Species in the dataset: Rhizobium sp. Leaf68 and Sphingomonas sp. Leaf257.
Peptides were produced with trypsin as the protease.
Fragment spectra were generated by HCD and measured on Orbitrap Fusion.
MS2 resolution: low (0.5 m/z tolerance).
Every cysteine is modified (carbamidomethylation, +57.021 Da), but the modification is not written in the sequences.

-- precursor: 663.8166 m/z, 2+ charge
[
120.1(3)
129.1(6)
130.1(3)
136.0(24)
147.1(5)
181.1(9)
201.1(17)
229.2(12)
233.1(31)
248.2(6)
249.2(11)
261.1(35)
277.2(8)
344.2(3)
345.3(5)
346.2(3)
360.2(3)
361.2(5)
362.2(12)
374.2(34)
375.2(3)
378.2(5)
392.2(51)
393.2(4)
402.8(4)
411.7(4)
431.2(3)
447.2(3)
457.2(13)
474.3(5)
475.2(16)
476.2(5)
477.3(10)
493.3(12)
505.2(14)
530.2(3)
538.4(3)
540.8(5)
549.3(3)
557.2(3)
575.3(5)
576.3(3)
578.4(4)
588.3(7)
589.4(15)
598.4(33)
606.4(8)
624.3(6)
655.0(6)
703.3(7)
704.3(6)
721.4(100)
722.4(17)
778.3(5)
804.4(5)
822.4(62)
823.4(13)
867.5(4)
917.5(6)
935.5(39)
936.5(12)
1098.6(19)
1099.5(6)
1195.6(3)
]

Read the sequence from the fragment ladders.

For the precursor at m/z 663.8166 in charge state 2+, the neutral mass is 1325.619 Da.

Take water plus a proton (19.018) as the start and read the y series from the C-terminus:
y1 147.1: +128.1 = K/Q
y2 248.2: +101.1 = T
y3 362.2: +114.0 = N
y4 493.3: +131.1 = M
y5 624.3: +131.0 = M
y6 721.4: +97.1 = P
y7 822.4: +101.0 = T
y8 935.5: +113.1 = L/I
y9 1098.6: +163.1 = Y
y10 1195.6: +97.0 = P
The gap from the last y ion to the whole peptide (MH+) is 131.0, which corresponds to M

The b ions, taken from the N-terminus, build up from a proton (1.007):
b2 229.2: +228.2 = tentatively D + L/I, or E + V, or M + P, or N + N, order unknown
b3 392.2: +163.0 = Y
b4 505.2: +113.0 = L/I

For the matched peptide, MPYLTPMMNTK, the calculated mass is 1325.618 Da. Telling L from I or K from Q takes more than these masses.

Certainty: very high
Interpreted peaks: 721.4 y_6; 822.4 y_7; 392.2 b_3; 935.5 y_8; 374.2 b_3-H2O; 598.4 y_10^2; 136.0 imm(Y); 1098.6 y_9; 201.1 a_2; 722.4 y_6 iso1; 475.2 y_4-H2O; 589.4 y_10-H2O^2; 505.2 b_4; 823.4 y_7 iso1; 493.3 y_4; 936.5 y_8 iso1; 229.2 b_2; 362.2 y_3; 477.3 a_4; 588.3 b_5-H2O; 655.0 prec-H2O^2; 624.3 y_5; 248.2 y_2; 1099.5 y_9 iso1; 129.1 y_1-H2O; 917.5 y_8-H2O; 147.1 y_1; 361.2 y_6^2; 345.3 y_3-NH3; 804.4 y_7-H2O; 578.4 a_5; 393.2 b_3 iso1; 344.2 y_3-H2O; 1195.6 y_10